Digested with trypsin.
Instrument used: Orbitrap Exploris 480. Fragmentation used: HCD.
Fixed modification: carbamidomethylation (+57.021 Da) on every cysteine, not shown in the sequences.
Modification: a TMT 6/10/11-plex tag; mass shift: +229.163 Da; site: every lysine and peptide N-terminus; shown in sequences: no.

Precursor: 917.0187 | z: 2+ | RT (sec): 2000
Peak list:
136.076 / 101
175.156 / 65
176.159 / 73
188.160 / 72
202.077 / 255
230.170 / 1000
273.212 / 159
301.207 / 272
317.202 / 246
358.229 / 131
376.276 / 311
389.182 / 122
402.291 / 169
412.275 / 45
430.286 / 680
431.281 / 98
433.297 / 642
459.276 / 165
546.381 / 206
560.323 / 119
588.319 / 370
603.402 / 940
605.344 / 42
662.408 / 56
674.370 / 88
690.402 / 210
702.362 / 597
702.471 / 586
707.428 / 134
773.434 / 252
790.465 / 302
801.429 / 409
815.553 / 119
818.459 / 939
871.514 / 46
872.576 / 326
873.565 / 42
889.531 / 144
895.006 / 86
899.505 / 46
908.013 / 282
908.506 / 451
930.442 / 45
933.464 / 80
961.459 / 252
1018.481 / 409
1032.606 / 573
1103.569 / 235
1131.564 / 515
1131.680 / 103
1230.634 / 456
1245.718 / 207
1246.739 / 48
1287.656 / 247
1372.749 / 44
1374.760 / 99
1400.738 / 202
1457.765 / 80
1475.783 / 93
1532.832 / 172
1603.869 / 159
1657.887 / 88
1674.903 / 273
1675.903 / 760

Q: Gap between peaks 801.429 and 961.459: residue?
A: Measured gap 160.030 versus residue mass 160.031: a match to cysteine (C) with carbamidomethylation.

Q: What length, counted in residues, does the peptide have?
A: The peptide is 14 residues long.

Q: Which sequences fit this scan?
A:
  AGTENVCGIVGLGK, 0.99

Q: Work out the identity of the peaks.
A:
376.276	y1 +K
433.297	y2 +G
546.381	y3 +L
603.402	y4 +G
702.471	y5 +V
815.553	y6 +I
872.576	y7 +G
1032.606	y8 +C
1131.680	y9 +V
1245.718	y10 +N
1374.760	y11 +E
1532.832	y13 +GT
301.207	b1 +A
358.229	b2 +G
459.276	b3 +T
588.319	b4 +E
702.362	b5 +N
801.429	b6 +V
961.459	b7 +C
1018.481	b8 +G
1131.564	b9 +I
1230.634	b10 +V
1287.656	b11 +G
1400.738	b12 +L
1457.765	b13 +G
273.212	a1
431.281	a3
560.323	a4
674.370	a5
773.434	a6
933.464	a7
1103.569	a9
1372.749	a12
908.013	prec-H2O++
908.506	prec-NH3++
230.170	intact tag

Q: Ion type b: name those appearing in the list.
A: b1, b2, b3, b4, b5, b6, b7, b8, b9, b10, b11, b12 and b13.

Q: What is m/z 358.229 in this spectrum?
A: The ion b2 accounts for m/z 358.229: the first 2 residues (AG), charge 1+.

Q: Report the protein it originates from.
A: cysteine desulfurase (AOB46_20155, A0A0N0IUC4, Chryseobacterium indologenes), residues 236 to 249 (shared; other genes: 1).